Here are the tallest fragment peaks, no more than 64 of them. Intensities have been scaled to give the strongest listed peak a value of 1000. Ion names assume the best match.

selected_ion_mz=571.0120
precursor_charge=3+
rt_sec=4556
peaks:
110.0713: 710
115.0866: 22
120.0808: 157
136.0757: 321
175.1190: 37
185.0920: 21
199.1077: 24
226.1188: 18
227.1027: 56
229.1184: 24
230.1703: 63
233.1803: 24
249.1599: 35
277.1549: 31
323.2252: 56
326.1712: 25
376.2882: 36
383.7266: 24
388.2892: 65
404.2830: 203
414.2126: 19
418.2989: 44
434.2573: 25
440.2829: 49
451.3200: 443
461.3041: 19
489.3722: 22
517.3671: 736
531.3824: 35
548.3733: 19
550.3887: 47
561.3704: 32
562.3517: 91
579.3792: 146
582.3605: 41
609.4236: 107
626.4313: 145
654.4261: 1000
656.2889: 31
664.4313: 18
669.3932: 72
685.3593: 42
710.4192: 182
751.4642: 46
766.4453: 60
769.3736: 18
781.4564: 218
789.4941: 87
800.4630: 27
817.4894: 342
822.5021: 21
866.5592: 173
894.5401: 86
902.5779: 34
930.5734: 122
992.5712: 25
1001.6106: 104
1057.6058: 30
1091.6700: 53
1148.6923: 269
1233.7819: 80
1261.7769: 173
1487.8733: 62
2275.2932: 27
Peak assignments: y1 = 451.3200; y2 = 579.3792; y3 = 710.4192; y4 = 781.4564; y5 = 894.5401; y6 = 1057.6058; b1 = 404.2830; b2 = 517.3671; b3 = 654.4261; b4 = 817.4894; b5 = 930.5734; b6 = 1001.6106; y2-H2O = 561.3704; y2-NH3 = 562.3517; a1 = 376.2882; a2 = 489.3722; a3 = 626.4313; a4 = 789.4941; a5 = 902.5779; YL-CO internal = 249.1599; YL internal = 277.1549; LHY internal = 414.2126; imm H = 110.0713; imm Y = 136.0757
First choice: [TMTpro]-VLHYLAMQK[TMTpro] [firm, 99%]
PTMs: a TMTpro tag on the N-terminus and a TMTpro tag on K9; Theoretical neutral mass: 1710.0148 Da; Mass error: -0.4 ppm; Cleavages seen: 8 of 8; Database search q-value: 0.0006; Neutral mass: 1710.014 Da; Residues the ladder does not order: none

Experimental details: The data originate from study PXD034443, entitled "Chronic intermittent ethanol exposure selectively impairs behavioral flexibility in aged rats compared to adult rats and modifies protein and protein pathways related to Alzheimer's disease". The sample material stems from Rattus norvegicus. Sample details: material: hippocampus; time: young adult (8 weeks old at start); tmt mix: ethanol gavage and water gavage rats; fraction: 3. Proteolytic enzyme: trypsin. MS/MS acquired on Q Exactive HF.